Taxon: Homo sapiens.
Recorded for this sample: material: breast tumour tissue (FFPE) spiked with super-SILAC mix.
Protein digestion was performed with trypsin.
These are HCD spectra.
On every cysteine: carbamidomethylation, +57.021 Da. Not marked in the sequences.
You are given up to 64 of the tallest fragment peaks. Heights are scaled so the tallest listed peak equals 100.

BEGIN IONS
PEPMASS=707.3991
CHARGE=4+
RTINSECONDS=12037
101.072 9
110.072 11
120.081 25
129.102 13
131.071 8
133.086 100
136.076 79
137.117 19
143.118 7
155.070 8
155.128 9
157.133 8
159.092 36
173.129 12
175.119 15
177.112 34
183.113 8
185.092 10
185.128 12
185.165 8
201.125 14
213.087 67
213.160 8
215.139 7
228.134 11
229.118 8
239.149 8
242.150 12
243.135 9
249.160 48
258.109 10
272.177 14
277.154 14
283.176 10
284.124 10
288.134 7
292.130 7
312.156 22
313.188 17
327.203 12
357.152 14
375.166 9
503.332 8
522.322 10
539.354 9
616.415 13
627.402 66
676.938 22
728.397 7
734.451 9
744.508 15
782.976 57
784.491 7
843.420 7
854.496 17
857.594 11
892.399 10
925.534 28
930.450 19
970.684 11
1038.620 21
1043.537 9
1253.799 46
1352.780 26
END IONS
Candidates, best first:
- GAIETYQEVASLPDVPADLLKLSLKR - fairly confident, 90%
Mods: none
Elemental formula: C127H212N32O40
Calculated monoisotopic mass: 2825.5539 Da
Mass error: +4.7 ppm
Precursor neutral mass: 2825.567 Da
Order taken from the database: G1-I3, E4-E8, V9-L12, P16-D18, S23-K25
Peak assignments: a2 = 101.072 | imm Y = 136.076 | y1 = 175.119 | b3 = 242.150 | int PAD = 284.124 | int PDV = 312.156 | y4 = 503.332 | y14^3+ = 522.322 | y5 = 616.415 | y11^2+ = 627.402 | y12^2+ = 676.938 | y13^2+ = 734.451 | y6 = 744.508 | y14^2+ = 782.976 | y7 = 857.594 | b8 = 892.399 | y8 = 970.684 | y11 = 1253.799